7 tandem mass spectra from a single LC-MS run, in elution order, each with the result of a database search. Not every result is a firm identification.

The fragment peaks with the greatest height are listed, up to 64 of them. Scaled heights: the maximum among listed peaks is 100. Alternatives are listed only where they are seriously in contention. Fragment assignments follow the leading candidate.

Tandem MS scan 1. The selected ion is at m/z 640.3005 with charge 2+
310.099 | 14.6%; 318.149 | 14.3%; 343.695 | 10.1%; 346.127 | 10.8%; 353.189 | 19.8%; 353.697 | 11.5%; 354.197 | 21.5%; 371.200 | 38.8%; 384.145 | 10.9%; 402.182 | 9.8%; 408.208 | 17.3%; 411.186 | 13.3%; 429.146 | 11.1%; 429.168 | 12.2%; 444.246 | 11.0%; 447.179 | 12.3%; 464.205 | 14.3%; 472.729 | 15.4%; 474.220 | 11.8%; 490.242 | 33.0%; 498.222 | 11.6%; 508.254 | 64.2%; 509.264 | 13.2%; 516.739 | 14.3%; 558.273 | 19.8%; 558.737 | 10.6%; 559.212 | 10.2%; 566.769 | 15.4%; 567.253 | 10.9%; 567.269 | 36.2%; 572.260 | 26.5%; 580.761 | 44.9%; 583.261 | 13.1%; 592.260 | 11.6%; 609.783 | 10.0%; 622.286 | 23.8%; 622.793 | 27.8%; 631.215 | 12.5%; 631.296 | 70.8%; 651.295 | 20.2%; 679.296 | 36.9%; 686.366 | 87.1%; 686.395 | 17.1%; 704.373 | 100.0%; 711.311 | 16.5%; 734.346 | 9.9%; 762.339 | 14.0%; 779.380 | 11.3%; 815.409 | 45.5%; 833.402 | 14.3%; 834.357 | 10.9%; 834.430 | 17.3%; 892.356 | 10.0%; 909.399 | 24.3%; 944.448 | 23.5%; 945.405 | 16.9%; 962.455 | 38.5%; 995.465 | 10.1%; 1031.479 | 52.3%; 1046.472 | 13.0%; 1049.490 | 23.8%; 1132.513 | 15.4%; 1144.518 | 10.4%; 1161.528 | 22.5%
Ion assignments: {"353.189": "y3-H2O", "371.200": "y3", "408.208": "y7²⁺", "447.179": "b4-H2O", "472.729": "y8²⁺", "490.242": "y4-H2O", "508.254": "y4", "558.273": "internal PVHHS", "566.769": "y10²⁺", "567.253": "b10²⁺", "631.296": "precursor-H2O²⁺", "686.366": "y6-H2O", "704.373": "y6", "815.409": "y7", "909.399": "b8", "944.448": "y8", "1031.479": "y9", "1046.472": "b9", "1132.513": "y10"}
Interpretation: FTSEE[Dehydrated]PVHHSK (0.65); or FT[Dehydrated]SEEPVHHSK (0.15); or FTS[Dehydrated]EEPVHHSK (0.05)
Positional isomers that this scan does not fully resolve.

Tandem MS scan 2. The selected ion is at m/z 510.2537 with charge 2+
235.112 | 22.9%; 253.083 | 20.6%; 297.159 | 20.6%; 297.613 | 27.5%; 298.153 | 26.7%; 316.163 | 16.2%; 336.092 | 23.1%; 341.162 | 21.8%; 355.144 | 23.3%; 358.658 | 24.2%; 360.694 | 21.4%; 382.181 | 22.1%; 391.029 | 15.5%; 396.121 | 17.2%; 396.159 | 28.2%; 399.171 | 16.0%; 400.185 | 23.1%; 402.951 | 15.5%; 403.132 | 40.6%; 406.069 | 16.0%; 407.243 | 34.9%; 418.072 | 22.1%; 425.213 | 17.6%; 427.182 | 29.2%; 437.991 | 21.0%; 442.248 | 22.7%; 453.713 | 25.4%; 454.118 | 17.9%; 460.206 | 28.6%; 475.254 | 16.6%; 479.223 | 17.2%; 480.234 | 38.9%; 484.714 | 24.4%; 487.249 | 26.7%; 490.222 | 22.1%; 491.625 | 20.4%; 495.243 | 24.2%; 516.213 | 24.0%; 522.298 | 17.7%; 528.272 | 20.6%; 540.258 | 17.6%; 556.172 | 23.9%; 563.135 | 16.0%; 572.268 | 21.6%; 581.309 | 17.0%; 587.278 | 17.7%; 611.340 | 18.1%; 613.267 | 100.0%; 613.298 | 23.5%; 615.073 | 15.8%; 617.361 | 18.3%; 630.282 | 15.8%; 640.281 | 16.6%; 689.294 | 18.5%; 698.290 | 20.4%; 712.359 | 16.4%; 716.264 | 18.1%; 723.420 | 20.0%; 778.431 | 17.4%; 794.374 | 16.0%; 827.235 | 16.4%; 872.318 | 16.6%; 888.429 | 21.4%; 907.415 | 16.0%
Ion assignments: {"403.132": "y3", "407.243": "b4", "425.213": "y7²⁺", "453.713": "y8²⁺", "516.213": "y4", "613.267": "y5", "617.361": "b6", "888.429": "y8-H2O"}
Interpretation: LGVHPLSC[Carbamidomethyl]H (0.90)
Theoretical neutral mass: 1018.5018 Da
Termini: one end was not made by the enzyme

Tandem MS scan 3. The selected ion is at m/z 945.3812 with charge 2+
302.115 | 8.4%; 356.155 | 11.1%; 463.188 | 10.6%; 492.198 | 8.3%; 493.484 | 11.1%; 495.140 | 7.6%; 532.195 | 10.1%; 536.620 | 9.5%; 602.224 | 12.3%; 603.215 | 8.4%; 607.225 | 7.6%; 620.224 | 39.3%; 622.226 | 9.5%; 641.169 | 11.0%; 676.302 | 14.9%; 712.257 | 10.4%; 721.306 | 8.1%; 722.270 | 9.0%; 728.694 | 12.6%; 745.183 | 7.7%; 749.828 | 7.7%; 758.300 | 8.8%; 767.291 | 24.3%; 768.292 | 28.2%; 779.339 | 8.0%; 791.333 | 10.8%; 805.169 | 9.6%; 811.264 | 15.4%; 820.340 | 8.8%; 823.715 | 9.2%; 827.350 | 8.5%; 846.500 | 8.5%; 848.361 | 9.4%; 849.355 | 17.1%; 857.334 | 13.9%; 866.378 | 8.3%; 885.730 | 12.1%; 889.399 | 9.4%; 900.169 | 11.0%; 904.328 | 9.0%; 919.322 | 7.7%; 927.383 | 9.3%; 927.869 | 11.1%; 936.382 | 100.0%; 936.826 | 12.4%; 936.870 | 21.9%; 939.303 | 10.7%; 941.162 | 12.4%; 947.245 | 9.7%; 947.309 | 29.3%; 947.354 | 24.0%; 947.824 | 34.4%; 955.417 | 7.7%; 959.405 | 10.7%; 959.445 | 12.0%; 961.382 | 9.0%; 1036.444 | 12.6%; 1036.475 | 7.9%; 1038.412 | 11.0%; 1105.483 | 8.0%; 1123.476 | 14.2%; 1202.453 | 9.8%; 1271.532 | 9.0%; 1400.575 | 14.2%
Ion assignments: nothing assigned
Interpretation: no peptide assigned

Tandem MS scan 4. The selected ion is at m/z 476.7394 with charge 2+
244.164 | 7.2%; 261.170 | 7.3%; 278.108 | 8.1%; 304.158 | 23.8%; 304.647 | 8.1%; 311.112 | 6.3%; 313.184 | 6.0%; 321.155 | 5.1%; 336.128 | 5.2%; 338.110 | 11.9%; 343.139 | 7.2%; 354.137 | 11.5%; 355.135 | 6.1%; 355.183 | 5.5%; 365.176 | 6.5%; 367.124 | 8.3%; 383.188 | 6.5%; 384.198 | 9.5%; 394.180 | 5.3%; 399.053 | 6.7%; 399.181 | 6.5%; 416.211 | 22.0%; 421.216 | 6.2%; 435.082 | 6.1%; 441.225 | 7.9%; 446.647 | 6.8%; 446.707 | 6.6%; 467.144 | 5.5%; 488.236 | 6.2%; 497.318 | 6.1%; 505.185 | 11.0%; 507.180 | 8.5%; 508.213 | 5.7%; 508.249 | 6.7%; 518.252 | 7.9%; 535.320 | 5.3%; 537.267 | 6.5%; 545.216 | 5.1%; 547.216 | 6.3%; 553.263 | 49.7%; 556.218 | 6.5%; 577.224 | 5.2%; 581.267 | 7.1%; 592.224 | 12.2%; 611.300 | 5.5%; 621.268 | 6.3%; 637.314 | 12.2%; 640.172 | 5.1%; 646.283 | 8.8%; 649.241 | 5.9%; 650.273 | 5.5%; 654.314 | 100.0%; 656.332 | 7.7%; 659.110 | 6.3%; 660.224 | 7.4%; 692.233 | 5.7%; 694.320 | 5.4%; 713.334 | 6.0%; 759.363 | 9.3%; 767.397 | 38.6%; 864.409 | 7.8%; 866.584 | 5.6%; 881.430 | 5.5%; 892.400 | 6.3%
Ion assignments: {"244.164": "y2", "336.128": "internal THD-H2O", "354.137": "internal THD", "383.188": "b4-NH3", "384.198": "y7²⁺", "399.181": "y4-NH3", "416.211": "y4", "441.225": "y8²⁺", "537.267": "b5", "553.263": "y5", "654.314": "y6", "767.397": "y7", "864.409": "y8-NH3", "881.430": "y8"}
Interpretation: ANITHDGPK (0.99)
Theoretical neutral mass: 951.4774 Da
Termini: one end was not made by the enzyme

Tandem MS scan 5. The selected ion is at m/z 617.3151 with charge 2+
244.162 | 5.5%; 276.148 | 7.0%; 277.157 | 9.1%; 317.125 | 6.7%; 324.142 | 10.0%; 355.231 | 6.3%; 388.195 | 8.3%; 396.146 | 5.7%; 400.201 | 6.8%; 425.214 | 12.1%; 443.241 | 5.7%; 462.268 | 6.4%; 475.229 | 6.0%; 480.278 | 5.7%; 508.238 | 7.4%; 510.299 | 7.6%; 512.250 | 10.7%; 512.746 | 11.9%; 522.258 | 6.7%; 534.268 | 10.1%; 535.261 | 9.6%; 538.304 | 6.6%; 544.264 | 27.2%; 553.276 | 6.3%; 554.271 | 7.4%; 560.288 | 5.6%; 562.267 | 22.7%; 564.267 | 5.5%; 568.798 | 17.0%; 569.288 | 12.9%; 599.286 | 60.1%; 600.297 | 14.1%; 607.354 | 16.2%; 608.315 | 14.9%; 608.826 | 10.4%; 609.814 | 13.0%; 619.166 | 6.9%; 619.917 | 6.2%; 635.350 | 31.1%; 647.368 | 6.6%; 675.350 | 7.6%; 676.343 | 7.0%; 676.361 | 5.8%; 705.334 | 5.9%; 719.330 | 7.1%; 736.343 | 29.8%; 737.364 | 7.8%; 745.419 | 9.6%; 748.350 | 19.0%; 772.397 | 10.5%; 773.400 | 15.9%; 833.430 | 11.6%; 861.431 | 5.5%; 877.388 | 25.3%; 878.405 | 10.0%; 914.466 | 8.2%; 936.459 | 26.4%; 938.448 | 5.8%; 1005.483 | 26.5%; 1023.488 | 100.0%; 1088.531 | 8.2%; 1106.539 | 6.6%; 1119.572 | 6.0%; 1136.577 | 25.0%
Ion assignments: {"276.148": "y2", "324.142": "internal HW", "425.214": "y6²⁺", "480.278": "b5-H2O", "512.250": "y8²⁺", "535.261": "b9-H2O²⁺", "544.264": "b9²⁺", "568.798": "y9²⁺", "599.286": "y4", "607.354": "a6", "608.315": "precursor-H2O²⁺", "635.350": "b6", "736.343": "y5", "772.397": "b7", "936.459": "y7", "1005.483": "y8-H2O", "1023.488": "y8", "1136.577": "y9"}
Interpretation: PLSSLHHWEK (0.99)
Theoretical neutral mass: 1232.6302 Da
Termini: one end was not made by the enzyme

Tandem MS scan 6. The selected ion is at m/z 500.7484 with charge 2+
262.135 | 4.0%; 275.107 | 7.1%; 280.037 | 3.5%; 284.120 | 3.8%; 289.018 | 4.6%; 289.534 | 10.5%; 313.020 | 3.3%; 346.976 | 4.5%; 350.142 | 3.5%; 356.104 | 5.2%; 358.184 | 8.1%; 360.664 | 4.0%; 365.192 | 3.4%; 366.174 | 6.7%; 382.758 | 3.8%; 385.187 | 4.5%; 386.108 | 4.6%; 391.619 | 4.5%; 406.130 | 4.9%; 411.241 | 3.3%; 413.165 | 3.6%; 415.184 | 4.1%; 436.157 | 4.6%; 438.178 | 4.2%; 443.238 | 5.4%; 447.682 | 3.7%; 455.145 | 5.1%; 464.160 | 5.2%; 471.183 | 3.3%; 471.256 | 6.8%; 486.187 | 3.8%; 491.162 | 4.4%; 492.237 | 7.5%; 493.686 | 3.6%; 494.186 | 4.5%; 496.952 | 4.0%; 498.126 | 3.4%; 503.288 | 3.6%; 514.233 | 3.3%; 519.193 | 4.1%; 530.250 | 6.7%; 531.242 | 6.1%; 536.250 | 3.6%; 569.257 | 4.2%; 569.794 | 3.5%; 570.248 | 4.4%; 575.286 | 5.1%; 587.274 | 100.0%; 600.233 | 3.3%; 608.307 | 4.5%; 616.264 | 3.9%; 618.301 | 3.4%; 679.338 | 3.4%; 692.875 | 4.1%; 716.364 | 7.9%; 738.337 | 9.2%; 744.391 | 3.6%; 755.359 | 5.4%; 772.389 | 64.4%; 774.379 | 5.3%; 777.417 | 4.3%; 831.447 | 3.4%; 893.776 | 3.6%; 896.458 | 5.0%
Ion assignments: {"284.120": "internal GPE", "358.184": "y6²⁺", "413.165": "internal GPEE", "415.184": "y3-H2O", "443.238": "y8²⁺", "471.256": "b5", "492.237": "precursor-NH3²⁺", "530.250": "y4", "569.257": "y5-H2O", "570.248": "y5-NH3", "587.274": "y5", "679.338": "b7-H2O", "755.359": "y7-NH3", "772.389": "y7"}
Interpretation: DIGKGPEER (0.99)
Theoretical neutral mass: 999.4985 Da
Termini: one end was not made by the enzyme

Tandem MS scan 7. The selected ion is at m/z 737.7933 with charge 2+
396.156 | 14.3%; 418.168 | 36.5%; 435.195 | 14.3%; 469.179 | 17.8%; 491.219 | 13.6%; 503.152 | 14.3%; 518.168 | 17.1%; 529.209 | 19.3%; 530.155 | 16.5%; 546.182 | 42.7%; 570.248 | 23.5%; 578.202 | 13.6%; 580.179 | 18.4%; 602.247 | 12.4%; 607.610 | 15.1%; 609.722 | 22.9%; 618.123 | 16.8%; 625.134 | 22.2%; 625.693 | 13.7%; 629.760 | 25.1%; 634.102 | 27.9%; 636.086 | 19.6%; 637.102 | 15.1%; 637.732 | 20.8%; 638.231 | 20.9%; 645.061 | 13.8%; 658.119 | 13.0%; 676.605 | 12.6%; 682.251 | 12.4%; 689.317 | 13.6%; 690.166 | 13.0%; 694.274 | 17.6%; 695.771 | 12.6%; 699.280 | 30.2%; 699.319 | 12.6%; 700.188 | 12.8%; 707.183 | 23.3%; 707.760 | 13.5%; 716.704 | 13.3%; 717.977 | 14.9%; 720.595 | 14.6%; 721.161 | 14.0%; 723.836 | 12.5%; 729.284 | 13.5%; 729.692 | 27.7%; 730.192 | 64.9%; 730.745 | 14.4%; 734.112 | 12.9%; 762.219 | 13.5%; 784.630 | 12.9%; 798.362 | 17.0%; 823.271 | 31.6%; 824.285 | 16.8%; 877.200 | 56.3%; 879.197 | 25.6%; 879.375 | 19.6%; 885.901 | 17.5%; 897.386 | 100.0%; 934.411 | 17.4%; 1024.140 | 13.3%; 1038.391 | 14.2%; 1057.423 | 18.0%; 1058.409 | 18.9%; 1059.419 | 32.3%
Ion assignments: {"418.168": "b4", "529.209": "y9²⁺", "570.248": "y5", "578.202": "b5", "637.732": "y11²⁺", "638.231": "y11²⁺+i", "694.274": "y12²⁺", "699.280": "y6", "729.284": "precursor-NH3²⁺", "879.375": "y8-H2O", "897.386": "y8", "1057.423": "y9"}
Interpretation: SLGC[Carbamidomethyl]C[Carbamidomethyl]PTEGELHD (0.70)

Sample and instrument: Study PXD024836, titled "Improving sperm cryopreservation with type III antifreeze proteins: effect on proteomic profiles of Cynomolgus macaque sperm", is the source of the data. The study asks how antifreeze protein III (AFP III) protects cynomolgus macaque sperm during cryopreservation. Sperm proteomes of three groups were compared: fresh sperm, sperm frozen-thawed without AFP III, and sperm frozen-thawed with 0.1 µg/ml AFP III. The sample: organism: Macaca fascicularis; material: sperm. Proteins were proteolysed with trypsin. For these measurements the instrument was timsTOF Pro.